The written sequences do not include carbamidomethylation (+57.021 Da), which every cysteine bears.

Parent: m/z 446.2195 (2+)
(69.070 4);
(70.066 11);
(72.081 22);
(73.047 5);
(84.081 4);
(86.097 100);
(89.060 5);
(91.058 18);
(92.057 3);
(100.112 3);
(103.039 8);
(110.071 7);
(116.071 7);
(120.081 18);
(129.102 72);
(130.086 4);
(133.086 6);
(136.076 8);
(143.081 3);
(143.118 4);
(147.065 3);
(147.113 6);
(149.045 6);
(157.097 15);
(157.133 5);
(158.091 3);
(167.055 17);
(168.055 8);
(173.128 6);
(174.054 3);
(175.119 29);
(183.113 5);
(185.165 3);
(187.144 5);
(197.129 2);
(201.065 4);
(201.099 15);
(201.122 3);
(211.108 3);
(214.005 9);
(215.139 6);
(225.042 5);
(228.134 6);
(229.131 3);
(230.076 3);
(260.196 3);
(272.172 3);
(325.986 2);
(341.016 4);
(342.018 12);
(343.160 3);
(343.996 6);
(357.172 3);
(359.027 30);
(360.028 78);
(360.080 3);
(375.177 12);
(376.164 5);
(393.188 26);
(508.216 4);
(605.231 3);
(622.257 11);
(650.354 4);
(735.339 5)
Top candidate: GVINDW(diox)R
Probability correct: 90%
Calculated monoisotopic mass: 890.4246 Da; Mass error: -0.2 ppm; Intensity explained: 46%; Cleavages seen: 5 of 6; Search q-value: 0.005; Residues the ladder does not order: G1-V2
Peaks accounted for:
175.119 y1
393.188 y2
508.216 y3
622.257 y4
735.339 y5
157.097 b2
158.091 y1-NH3
375.177 y2-H2O
376.164 y2-NH3
605.231 y4-NH3
129.102 a2
228.134 internal-IN
230.076 internal-ND
343.160 internal-IND
72.081 Imm-V
86.097 Imm-L/I

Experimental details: The study's record names Bos taurus and Mus musculus. Sample details: material: retina serial section; section number: 4. Enzyme used for proteolysis: trypsin. The instrument was Q Exactive HF, and the fragmentation method was HCD.